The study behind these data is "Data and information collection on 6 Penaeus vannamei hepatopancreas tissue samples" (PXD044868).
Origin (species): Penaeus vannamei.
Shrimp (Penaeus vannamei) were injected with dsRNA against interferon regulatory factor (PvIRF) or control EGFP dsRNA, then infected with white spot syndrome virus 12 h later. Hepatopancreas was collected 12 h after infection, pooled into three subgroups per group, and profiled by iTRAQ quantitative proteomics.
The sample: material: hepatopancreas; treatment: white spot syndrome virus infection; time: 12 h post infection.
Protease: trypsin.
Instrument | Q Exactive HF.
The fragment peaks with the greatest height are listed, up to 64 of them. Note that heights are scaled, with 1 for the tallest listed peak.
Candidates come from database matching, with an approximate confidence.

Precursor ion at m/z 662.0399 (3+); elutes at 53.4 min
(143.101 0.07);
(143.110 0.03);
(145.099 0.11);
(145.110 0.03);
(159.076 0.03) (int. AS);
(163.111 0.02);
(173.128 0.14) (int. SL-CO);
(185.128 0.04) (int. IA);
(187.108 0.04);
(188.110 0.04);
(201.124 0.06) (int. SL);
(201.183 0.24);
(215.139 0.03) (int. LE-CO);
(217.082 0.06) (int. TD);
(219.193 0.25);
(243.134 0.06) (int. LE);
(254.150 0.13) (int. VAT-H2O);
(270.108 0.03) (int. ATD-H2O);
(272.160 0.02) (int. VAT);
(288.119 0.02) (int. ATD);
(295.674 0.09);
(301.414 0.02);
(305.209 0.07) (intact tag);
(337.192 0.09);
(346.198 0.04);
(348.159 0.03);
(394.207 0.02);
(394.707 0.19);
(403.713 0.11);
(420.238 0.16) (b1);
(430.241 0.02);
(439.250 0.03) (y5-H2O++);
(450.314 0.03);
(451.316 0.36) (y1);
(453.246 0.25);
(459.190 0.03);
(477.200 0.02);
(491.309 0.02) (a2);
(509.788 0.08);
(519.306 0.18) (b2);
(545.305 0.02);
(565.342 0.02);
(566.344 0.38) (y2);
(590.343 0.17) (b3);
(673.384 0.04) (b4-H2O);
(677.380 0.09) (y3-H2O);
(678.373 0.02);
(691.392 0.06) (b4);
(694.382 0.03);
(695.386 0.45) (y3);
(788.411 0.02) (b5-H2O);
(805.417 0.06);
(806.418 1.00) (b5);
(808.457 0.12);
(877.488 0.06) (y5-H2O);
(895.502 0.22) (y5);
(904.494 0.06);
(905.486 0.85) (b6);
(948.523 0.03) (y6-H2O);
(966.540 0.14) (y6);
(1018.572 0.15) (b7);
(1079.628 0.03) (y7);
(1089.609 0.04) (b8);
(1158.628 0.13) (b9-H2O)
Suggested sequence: [iTRAQ8plex]-DVATDVIASLEDK[iTRAQ8plex] (confidence 0.99)
Chemical formula: C72[13C]14H146N20[15N]2O30
Calculated mass: 1983.0986 Da
Precursor error: -0.3 ppm
Intensity explained: 71%
Backbone bonds with an ion: 11 of 12
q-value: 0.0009
Protein match: Inositol 1,4,5-trisphosphate receptor (C7M84_004665, A0A3R7M9L5)
Organism: Penaeus vannamei
Order taken from the database: S9-L10